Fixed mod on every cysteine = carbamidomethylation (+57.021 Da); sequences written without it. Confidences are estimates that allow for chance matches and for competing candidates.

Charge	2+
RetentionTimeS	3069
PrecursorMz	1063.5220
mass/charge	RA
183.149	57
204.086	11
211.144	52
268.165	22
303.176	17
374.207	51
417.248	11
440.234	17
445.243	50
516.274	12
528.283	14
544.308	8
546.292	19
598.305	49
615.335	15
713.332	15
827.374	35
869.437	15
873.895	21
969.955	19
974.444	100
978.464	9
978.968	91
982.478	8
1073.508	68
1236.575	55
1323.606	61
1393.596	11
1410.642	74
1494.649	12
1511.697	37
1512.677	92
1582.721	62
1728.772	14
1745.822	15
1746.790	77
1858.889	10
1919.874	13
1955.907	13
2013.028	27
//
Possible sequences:
* AVPIYATSSYVFNDSAHGAR 0.99
Calculated monoisotopic mass: 2125.0229 Da; Matched intensity: 69%; Bond coverage: 14 of 19; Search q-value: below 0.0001; Protein: O-acetylhomoserine aminocarboxypropyltransferase (SMACR_02379, A0A8S8ZSU4); Observed mass: 2125.029 Da
Peak annotations: 303.176 (y3), 440.234 (y4), 598.305 (y6), 713.332 (y7), 827.374 (y8), 974.444 (y9), 1073.508 (y10), 1236.575 (y11), 1323.606 (y12), 1410.642 (y13), 1511.697 (y14), 1582.721 (y15), 1858.889 (y17), 1955.907 (y18), 978.464 (y18++), 268.165 (b3), 544.308 (b5), 1393.596 (y13-NH3), 1494.649 (y14-NH3), 1728.772 (y16-NH3), 969.955 (y18-NH3++), 183.149 (PI-CO internal), 211.144 (PI internal), 374.207 (PIY internal), 445.243 (PIYA internal), 546.292 (PIYAT internal)

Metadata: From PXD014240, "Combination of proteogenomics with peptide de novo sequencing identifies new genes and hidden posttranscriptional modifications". Biological source: Sordaria macrospora. Recorded for this sample: strain: R19027 (wild type); genotype: wild type; genome: PRJNA391581; material: mycelium; time: 7 days; medium: BMM liquid medium; method: trypsin digestion, pH 8. Proteolysis was carried out with trypsin.